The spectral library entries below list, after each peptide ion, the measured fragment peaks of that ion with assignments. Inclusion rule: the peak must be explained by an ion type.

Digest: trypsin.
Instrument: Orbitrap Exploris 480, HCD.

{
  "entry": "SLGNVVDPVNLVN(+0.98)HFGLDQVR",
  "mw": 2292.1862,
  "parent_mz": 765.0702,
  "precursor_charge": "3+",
  "mz": [101.071,120.081,172.072,173.128,175.119,201.123,244.092,271.140,311.171,355.161,372.187,402.246,443.264,454.231,471.255,638.353,687.376,706.874,796.420,804.929,834.451,862.441,864.445,911.977,971.510,1086.532,1185.602,1298.677,1412.728],
  "intensity": [1721,4399,2541,9794,2126,7354,2189,2940,1907,1467,2872,1290,1734,2891,4058,2928,2335,1608,1532,7230,3490,3856,1881,5313,2868,10000,4296,2529,1722],
  "ann": ["imm Q","imm F","internal GN","a2","y1","b2","internal DQ","internal GNV","internal PVN","b4-NH3","b4","y3","a5","b5-NH3","b5","internal PVNLVN(+0.98)","y6","y12^2+","y14-NH3^2+","y14^2+","y7","y15^2+","b9-NH3","y16^2+","y8","y9","y10","y11","y12"]
}
Est. probability: 99%